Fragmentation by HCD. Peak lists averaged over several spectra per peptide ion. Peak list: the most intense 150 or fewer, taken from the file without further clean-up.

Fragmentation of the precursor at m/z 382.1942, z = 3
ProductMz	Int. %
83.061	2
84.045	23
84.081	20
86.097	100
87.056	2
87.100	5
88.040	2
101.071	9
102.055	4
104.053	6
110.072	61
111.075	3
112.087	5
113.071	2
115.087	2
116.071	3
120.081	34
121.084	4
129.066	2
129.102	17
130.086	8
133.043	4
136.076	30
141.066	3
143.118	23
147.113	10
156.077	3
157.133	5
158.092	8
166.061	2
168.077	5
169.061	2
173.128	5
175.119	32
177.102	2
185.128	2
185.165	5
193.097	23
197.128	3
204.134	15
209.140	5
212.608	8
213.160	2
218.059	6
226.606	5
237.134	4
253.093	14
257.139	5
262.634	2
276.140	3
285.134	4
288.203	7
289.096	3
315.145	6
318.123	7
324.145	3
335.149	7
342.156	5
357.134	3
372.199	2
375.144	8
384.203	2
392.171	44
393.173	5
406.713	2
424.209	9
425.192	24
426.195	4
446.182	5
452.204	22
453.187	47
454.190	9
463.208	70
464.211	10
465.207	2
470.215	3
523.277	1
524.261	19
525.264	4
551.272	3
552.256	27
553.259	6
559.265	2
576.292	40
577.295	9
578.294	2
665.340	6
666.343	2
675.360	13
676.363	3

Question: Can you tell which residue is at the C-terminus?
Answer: R, arginine.

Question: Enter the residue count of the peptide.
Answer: A total of 10 residues.

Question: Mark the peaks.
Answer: 175.119 y1, 335.149 y2, 168.077 y2²⁺, 392.171 y3, 463.208 y4, 576.292 y5, 675.360 y6, 406.713 y7²⁺, 470.215 b4, 318.123 y2-NH3, 375.144 y3-NH3, 446.182 y4-NH3, 559.265 y5-NH3, 169.061 b2-NH3, 315.145 b3-H2O, 452.204 b4-H2O, 453.187 b4-NH3, 226.606 b4-H2O²⁺, 551.272 b5-H2O, 552.256 b5-NH3, 276.140 b5-H2O²⁺, 665.340 b6-NH3, 101.071 a1, 158.092 a2, 129.066 int AG, 157.133 int LA-CO, 185.128 int LA, 185.165 int VL-CO, 209.140 int HV-CO, 213.160 int VL, 218.059 int GC(cam), 237.134 int HV, 257.139 int FH-CO, 285.134 int FH, 289.096 int AGC(cam), 342.156 int GFH, 384.203 int FHV, 84.045 imm. Q-NH3, 86.097 imm. L/I, 110.072 imm. H, 112.087 imm. R-NH3, 120.081 imm. F, 133.043 imm. C(cam), 87.100 imm. L/I+i, 111.075 imm. H+i, 121.084 imm. F+i, 393.173 y3+i, 454.190 b4-NH3+i, 464.211 y4+i, 465.207 y4+2i, 553.259 b5-NH3+i, 577.295 y5+i, 578.294 y5+2i, 666.343 b6-NH3+i, 676.363 y6+i

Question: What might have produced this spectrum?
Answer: QGFHVLAGC(cam)R [99%]

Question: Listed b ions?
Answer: b4.